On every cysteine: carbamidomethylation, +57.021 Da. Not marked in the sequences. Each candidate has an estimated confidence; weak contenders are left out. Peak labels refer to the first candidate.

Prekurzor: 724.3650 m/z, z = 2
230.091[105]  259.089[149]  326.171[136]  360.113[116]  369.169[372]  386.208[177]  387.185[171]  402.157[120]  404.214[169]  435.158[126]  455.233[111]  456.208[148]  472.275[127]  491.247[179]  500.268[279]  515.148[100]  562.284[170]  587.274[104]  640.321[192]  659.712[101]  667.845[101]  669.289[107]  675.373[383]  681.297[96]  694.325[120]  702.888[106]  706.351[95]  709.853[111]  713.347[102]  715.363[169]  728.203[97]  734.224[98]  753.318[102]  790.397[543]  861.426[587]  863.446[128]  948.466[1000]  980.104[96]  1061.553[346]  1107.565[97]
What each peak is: 491.25 [y4] | 562.28 [y5] | 675.37 [y6] | 790.40 [y7] | 861.43 [y8] | 948.47 [y9] | 1061.55 [y10] | 387.19 [b4] | 500.27 [b5] | 386.21 [y3-H2O] | 369.17 [b4-H2O] | 640.32 [b7-H2O] | 472.28 [a5] | 715.36 [prec-H2O^2+]
Top candidate: LDGTLSADLASTQR (0.90)
Mods: none; Theoretical neutral mass: 1446.7314 Da; Bond coverage: 7 of 13; Residues whose order the peaks leave open: L1-T4, S11-R14

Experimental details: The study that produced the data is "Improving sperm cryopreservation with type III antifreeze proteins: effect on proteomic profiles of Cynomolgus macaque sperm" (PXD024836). Experimental condition: organism: Macaca fascicularis; material: sperm. Digestion: trypsin. Instrument | timsTOF Pro.